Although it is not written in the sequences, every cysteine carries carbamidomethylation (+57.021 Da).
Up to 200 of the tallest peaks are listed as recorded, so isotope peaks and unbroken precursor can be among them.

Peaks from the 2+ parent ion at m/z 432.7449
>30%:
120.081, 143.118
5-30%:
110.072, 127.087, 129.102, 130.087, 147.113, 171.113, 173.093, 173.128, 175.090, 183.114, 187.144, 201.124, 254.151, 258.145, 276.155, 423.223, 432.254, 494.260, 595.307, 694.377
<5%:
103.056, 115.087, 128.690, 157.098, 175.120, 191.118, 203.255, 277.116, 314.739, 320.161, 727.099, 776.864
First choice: GLVTAFQ(+0.98)K
Posterior probability: 0.99
Calculated mass: 863.4753 Da; Error: -0.0 ppm; Bond coverage: 6 of 7; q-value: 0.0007; Neutral mass: 863.475 Da
Peak annotations: 147.113 (y1), 276.155 (y2), 423.223 (y3), 494.260 (y4), 595.307 (y5), 694.377 (y6), 171.113 (b2), 129.102 (y1-H2O), 130.087 (y1-NH3), 258.145 (y2-H2O), 143.118 (a2), 173.093 (int. TA), 173.128 (int. VT-CO), 183.114 (int. VT-H2O), 201.124 (int. VT), 277.116 (int. FQ(+0.98)), 320.161 (int. TAF), 120.081 (immonium F)

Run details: The sample is from Cupriavidus necator H16. Recorded for this sample: strain: Re2058/pCB113 (derived from H16); material: promoter pull-down eluate from crude protein extract; medium: mineral salts medium with canola oil and urea; treatment: promoter DNA pull-down. Enzymatic digestion was performed using trypsin. Which instrument? Q Exactive HF. Peaks come from MaxQuant's processed lists, in which most multiply charged fragments are given as 1+.